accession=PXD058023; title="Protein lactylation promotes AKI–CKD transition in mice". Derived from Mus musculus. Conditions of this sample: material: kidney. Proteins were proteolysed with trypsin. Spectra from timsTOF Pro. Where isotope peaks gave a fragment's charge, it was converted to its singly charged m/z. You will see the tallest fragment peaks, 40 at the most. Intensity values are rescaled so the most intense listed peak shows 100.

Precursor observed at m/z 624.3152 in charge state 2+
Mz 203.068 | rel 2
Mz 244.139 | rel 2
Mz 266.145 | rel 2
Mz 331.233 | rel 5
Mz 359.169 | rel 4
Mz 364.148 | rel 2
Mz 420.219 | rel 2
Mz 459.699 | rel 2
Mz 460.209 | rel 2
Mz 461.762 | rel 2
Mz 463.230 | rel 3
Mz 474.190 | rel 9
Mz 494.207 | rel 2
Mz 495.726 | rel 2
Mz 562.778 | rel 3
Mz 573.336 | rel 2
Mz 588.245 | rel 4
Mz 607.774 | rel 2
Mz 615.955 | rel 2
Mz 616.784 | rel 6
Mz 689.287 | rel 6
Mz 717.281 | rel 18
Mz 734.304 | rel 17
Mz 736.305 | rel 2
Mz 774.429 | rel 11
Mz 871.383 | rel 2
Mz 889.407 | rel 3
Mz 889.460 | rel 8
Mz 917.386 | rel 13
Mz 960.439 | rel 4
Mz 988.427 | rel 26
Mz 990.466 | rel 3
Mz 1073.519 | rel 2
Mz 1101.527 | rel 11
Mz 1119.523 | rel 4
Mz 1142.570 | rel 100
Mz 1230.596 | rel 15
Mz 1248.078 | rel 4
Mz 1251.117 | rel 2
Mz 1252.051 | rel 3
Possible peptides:
  RSDDNEK(+72.02)ALK (90%)
Modifications: lactylation on K7 | Formula: C50H86N16O21 | Mass error: +0.4 ppm | Matched intensity: 38% | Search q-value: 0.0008 | Source protein: Adenylate kinase 2, mitochondrial (Ak2, Q9WTP6) | Organism: Mus musculus | Measured neutral mass: 1246.616 Da | Order not shown by the fragments: R1-S2
Peak identities:
988.427  b8
717.281  b6
917.386  b7
1101.527  b9
774.429  y6
474.190  b4
889.460  y7
689.287  a6
331.233  y3
588.245  b5
960.439  a8
359.169  b3
1073.519  y9-H2O
244.139  b2